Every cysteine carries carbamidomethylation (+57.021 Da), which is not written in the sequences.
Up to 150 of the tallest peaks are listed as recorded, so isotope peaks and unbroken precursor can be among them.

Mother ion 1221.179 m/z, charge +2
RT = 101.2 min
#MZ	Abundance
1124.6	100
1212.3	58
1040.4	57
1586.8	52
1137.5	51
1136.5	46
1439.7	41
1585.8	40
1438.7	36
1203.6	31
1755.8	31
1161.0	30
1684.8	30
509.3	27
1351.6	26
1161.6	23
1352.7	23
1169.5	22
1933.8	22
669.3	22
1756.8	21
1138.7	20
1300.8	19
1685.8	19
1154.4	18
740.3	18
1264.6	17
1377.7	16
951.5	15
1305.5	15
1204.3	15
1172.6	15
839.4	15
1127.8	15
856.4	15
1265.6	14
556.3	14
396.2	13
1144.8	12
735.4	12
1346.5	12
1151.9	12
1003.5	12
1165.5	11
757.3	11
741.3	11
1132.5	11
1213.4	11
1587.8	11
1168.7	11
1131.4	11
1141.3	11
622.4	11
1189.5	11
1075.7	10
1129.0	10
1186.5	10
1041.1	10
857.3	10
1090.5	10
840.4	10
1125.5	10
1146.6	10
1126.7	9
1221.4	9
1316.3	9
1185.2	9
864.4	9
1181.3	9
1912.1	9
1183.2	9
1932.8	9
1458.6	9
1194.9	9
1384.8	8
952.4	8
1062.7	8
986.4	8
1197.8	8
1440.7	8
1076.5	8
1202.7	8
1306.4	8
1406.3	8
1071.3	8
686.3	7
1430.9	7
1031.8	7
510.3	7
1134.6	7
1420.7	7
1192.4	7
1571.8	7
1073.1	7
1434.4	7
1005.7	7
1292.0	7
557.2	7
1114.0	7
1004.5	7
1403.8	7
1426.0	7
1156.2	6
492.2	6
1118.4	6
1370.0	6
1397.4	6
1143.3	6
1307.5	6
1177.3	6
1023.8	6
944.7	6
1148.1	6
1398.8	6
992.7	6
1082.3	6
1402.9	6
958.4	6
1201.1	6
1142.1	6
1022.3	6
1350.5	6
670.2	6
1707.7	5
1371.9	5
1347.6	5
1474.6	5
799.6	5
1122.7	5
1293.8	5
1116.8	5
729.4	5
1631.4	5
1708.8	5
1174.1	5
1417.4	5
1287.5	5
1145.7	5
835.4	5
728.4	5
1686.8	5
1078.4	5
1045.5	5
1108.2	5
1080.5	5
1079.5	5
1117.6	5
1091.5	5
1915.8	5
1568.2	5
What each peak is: 396.2 is y3; 492.2 is y4-NH3; 509.3 is y4; 510.3 is y4 isotope; 556.3 is b5-NH3; 622.4 is y5; 669.3 is b6-NH3; 670.2 is b6-NH3 isotope; 686.3 is b6; 729.4 is a7; 735.4 is y6; 740.3 is b7-NH3; 741.3 is b7-NH3 isotope; 757.3 is b7; 839.4 is b8-NH3; 840.4 is b8-NH3 isotope; 856.4 is b8; 857.3 is b8 isotope; 864.4 is y7; 951.5 is y8; 952.4 is y8 isotope; 986.4 is b9-NH3; 1003.5 is b9; 1004.5 is b9 isotope; 1040.4 is y19++; 1075.7 is y20++; 1090.5 is b10; 1091.5 is b10 isotope; 1136.5 is y10; 1212.3 is precursor-H2O++; 1264.6 is y11; 1265.6 is y11 isotope; 1287.5 is b12-H2O; 1305.5 is b12; 1306.4 is b12 isotope; 1351.6 is y12; 1352.7 is y12 isotope; 1420.7 is y13-H2O; 1438.7 is y13; 1439.7 is y13 isotope; 1585.8 is y14; 1684.8 is y15; 1685.8 is y15 isotope; 1755.8 is y16; 1756.8 is y16 isotope; 1915.8 is b18-NH3; 1932.8 is b18
Proposed sequence: QYAPLLAVFSSQGQSELILLQK[Label:13C(6)15N(2)]
Estimated confidence: 0.99
Other contenders: none found
Modifications: a heavy SILAC label on K22; Explained intensity: 43%; Backbone bonds with an ion: 15 of 21; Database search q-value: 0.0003; From protein: eIF5-mimic protein 1 (BZW2, Q9Y6E2); Position in protein: 324-345; Measured neutral mass: 2440.343 Da; Order not shown by the fragments: Q1-Y2, P4-L6, G13-Q14, L20-K22

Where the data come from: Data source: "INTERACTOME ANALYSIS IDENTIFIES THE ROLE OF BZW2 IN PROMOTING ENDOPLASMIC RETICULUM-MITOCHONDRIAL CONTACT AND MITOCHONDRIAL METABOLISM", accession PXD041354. Sample organism: Homo sapiens. The sample: strain: HEK293; material: cells; genotype: stable BZW2 expression; extract: anti-FLAG immunoprecipitation. The protein sample was treated with trypsin for digestion. Tandem mass spectra were obtained on Orbitrap Fusion by means of CID fragmentation. The fragment scans are low resolution (about ±0.5 m/z).